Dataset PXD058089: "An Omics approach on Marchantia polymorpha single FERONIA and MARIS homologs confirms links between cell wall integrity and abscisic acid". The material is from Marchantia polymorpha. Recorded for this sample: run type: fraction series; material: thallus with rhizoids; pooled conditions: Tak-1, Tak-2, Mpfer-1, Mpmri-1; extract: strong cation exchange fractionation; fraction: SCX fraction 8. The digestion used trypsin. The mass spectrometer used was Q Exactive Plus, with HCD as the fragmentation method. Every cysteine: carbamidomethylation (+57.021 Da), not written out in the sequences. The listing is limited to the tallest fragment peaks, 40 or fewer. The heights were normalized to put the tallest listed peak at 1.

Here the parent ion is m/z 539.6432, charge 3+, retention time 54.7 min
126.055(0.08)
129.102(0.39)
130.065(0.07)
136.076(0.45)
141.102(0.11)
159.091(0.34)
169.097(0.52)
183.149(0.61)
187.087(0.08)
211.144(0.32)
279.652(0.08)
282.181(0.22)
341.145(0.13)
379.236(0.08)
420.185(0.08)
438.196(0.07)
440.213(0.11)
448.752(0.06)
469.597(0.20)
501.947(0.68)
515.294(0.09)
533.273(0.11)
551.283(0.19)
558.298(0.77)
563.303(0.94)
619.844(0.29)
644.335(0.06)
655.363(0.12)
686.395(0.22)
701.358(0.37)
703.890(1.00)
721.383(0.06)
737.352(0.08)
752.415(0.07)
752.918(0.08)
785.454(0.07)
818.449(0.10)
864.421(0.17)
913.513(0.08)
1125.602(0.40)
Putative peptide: LPPALPDQVKPGQTR (confident, 99%)
Molecular formula: C72H121N21O21
Error: +2.0 ppm
Share of listed intensity explained: 72%
Bond coverage: 9 of 14
Source protein: Alpha-MPP (AXG93_2931s1140, A0A176VX73)
Residues: 71-85
Measured neutral mass: 1615.908 Da
Annotated peaks:
126.055(0.08) (?)
129.102(0.39) (?)
130.065(0.07) (?)
136.076(0.45) (?)
141.102(0.11) (internal PA-CO)
159.091(0.34) (?)
169.097(0.52) (internal PA)
183.149(0.61) (a2)
187.087(0.08) (?)
211.144(0.32) (b2)
279.652(0.08) (y5²⁺)
282.181(0.22) (internal PAL)
341.145(0.13) (internal PDQ)
379.236(0.08) (b4)
420.185(0.08) (?)
438.196(0.07) (?)
440.213(0.11) (internal PDQV)
448.752(0.06) (y8-NH3²⁺)
469.597(0.20) (y13³⁺)
501.947(0.68) (y14³⁺)
515.294(0.09) (?)
533.273(0.11) (?)
551.283(0.19) (?)
558.298(0.77) (y5)
563.303(0.94) (y10²⁺)
619.844(0.29) (y11²⁺)
644.335(0.06) (?)
655.363(0.12) (y12²⁺)
686.395(0.22) (y6)
701.358(0.37) (?)
703.890(1.00) (y13²⁺)
721.383(0.06) (?)
737.352(0.08) (?)
752.415(0.07) (y14²⁺)
752.918(0.08) (y14²⁺+i)
785.454(0.07) (y7)
818.449(0.10) (?)
864.421(0.17) (?)
913.513(0.08) (y8)
1125.602(0.40) (y10)